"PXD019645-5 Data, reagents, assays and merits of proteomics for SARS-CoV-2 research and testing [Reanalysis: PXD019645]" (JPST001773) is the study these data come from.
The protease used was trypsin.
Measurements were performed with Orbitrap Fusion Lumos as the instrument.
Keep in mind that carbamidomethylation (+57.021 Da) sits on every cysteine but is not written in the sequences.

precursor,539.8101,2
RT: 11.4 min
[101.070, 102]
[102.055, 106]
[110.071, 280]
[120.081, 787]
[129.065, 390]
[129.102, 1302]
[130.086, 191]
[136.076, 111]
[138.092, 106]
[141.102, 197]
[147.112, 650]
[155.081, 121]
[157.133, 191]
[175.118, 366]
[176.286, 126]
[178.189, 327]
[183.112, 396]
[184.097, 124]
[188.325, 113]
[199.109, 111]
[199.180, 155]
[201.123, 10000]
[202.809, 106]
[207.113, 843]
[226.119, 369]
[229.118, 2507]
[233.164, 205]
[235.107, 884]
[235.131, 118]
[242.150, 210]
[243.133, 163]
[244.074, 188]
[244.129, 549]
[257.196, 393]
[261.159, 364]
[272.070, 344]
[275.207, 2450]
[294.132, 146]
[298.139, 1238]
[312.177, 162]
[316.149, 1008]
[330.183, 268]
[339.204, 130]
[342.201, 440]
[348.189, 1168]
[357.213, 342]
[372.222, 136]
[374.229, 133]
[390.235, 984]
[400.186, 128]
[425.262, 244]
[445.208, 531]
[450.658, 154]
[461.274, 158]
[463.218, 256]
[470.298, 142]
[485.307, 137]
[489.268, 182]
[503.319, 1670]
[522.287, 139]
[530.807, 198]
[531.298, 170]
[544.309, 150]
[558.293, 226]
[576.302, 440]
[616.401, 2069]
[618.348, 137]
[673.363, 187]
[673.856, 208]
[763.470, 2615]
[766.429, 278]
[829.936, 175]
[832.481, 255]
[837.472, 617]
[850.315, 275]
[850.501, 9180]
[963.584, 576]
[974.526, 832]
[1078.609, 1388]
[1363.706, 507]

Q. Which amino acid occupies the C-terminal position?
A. That is lysine (K).

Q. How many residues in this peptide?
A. Residues: 9.

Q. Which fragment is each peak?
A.
| m/z | ion |
|---|---|
| 120.081 | imm. F |
| 129.102 | y1-H2O |
| 130.086 | y1-NH3 |
| 147.112 | y1 |
| 201.123 | a2 |
| 207.113 | internal SF-CO |
| 229.118 | b2 |
| 233.164 | internal FL-CO |
| 235.107 | internal SF |
| 244.129 | internal DK |
| 257.196 | y2-H2O |
| 261.159 | internal FL |
| 275.207 | y2 |
| 298.139 | b3-H2O |
| 316.149 | b3 |
| 330.183 | internal LSF-H2O |
| 342.201 | internal LLD |
| 348.189 | internal LSF |
| 357.213 | internal LDK |
| 372.222 | y3-H2O |
| 390.235 | y3 |
| 445.208 | b4-H2O |
| 461.274 | internal LSFL |
| 463.218 | b4 |
| 470.298 | internal LLDK |
| 485.307 | y4-H2O |
| 489.268 | internal FLLD |
| 503.319 | y4 |
| 530.807 | p-H2O²⁺ |
| 531.298 | p-NH3²⁺ |
| 558.293 | b5-H2O |
| 576.302 | b5 |
| 616.401 | y5 |
| 763.470 | y6 |
| 850.501 | y7 |
| 963.584 | y8 |
| 1078.609 | p |

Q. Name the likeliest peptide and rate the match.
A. DLSFLLDKK
Certainty: 0.99
Runners-up: -

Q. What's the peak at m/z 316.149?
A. m/z 316.149 is b3: the first 3 residues (DLS), charge 1+.

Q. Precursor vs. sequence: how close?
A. The calculated value is m/z 539.8108, and the resulting error is -1.3 ppm.

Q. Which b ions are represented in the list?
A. b2, b3, b4 and b5.

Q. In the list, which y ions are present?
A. y1, y2, y3, y4, y5, y6, y7 and y8.